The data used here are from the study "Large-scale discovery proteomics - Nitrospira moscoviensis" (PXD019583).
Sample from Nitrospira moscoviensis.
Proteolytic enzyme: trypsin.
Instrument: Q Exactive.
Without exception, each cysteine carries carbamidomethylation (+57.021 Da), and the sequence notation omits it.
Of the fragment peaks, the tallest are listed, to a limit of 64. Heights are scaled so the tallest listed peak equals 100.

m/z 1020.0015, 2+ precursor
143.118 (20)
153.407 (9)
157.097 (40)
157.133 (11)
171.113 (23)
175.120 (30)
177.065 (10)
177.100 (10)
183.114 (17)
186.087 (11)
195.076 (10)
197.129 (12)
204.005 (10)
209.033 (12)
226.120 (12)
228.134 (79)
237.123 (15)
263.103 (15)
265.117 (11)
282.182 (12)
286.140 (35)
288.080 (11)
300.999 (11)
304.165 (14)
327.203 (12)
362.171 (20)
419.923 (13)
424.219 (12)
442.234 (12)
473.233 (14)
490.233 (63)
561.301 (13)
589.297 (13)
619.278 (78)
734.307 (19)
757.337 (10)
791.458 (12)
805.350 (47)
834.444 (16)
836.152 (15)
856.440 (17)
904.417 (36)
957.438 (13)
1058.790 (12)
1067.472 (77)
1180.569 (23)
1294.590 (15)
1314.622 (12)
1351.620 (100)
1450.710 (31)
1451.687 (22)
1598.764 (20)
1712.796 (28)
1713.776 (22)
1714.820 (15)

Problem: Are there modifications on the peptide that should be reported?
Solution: No, none to report.

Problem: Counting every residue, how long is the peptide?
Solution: The peptide is 19 residues long.

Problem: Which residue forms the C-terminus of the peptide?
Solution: Arginine, symbol R.

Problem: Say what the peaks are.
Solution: 1351.62 y12, 228.13 b3, 619.28 y5, 1067.47 y9, 490.23 y4, 805.35 y7, 157.10 b2, 904.42 y8, 286.14 int(AVD), 1450.71 y13, 175.12 y1, 1712.80 y15, 171.11 int(VA), 1180.57 y10, 143.12 int(VA-CO), 362.17 int(VDF), 734.31 y6, 1294.59 y11, 263.10 int(DF), 304.17 int(FVG), 561.30 a6, 589.30 b6, 424.22 b5-H2O, 442.23 b5, 327.20 b4

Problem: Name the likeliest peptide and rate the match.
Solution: GVAVDFVGNIYVADESNNR
Est. probability: 0.99

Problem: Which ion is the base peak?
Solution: The peak at m/z 1351.620 belongs to y12, i.e. the last 12 residues (GNIYVADESNNR), charge 1+.

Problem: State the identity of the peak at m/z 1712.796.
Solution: The peak at m/z 1712.796 belongs to y15, i.e. the last 15 residues (DFVGNIYVADESNNR), charge 1+.

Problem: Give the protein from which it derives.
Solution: Putative NHL repeat protein (NITMOv2_1342, A0A0K2G9Z7), residues 321 to 339.

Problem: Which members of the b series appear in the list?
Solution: b2, b3, b4, b5 and b6.